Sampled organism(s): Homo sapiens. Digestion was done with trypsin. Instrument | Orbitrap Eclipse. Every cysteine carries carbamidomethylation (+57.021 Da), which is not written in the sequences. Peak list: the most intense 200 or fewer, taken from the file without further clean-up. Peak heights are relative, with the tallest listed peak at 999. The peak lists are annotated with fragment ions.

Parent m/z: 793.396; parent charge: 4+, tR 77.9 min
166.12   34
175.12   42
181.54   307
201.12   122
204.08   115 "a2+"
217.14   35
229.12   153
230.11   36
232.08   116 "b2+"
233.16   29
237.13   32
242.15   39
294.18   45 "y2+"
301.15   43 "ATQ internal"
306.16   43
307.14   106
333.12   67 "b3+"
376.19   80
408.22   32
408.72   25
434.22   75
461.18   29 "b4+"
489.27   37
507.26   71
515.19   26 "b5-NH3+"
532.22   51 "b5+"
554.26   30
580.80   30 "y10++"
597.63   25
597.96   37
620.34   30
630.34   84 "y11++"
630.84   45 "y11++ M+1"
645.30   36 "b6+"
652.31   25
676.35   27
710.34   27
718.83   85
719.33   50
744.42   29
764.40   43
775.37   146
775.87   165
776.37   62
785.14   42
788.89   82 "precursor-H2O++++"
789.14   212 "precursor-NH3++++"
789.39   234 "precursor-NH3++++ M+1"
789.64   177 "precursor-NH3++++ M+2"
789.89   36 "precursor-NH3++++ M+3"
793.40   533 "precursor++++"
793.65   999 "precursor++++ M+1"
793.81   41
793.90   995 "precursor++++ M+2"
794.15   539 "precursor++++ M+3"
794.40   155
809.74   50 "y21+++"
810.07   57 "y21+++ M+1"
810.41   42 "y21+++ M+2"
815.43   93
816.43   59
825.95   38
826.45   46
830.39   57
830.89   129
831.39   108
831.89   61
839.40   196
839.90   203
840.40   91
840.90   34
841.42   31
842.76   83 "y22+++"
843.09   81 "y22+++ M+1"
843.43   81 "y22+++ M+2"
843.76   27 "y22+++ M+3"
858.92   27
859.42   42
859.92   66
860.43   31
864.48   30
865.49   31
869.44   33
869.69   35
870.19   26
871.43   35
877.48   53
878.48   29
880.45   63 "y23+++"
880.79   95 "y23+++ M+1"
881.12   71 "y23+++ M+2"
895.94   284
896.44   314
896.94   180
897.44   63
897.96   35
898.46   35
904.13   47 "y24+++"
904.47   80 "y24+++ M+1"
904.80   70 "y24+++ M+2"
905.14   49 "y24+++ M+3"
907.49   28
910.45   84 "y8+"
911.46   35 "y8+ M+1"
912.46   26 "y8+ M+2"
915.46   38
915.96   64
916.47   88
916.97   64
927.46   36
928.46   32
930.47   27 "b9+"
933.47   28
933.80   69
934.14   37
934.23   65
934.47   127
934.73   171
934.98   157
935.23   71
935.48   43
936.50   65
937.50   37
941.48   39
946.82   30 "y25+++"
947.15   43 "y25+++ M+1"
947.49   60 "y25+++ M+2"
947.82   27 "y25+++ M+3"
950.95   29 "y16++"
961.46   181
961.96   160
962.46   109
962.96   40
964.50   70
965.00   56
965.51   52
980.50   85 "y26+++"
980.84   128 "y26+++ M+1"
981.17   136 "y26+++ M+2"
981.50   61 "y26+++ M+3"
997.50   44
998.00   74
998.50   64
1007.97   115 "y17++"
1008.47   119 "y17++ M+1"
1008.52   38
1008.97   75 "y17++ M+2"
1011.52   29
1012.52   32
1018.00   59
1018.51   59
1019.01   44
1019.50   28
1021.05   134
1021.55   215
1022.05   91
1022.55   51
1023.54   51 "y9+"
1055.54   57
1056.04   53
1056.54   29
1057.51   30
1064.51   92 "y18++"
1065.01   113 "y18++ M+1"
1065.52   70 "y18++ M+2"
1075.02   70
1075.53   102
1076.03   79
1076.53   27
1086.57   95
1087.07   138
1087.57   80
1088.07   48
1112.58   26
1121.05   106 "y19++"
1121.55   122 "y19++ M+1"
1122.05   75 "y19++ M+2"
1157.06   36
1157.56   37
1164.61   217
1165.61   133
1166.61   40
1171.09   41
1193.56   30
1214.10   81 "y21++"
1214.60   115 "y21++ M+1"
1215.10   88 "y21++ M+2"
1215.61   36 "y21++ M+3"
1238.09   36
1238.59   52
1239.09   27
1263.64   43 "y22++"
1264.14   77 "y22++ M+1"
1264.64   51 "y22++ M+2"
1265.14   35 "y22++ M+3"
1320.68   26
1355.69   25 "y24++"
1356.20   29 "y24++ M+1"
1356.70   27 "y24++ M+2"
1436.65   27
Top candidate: CATQAIVSVLLNCTHQDVHLGETLSEFK
Confidence in the match: confident
Could also be: n/a
Theoretical neutral mass: 3169.5536 Da; Matched intensity: 45%; Backbone bonds with an ion: 15 of 27; Protein: Ubiquitin carboxyl-terminal hydrolase isozyme L5 (UCHL5, Q9Y5K5); Protein's organism: Homo sapiens; Neutral mass: 3169.555 Da; Stretches of unproven order: C1-A2, S8-V9, C13-D17, G21-E26, F27-K28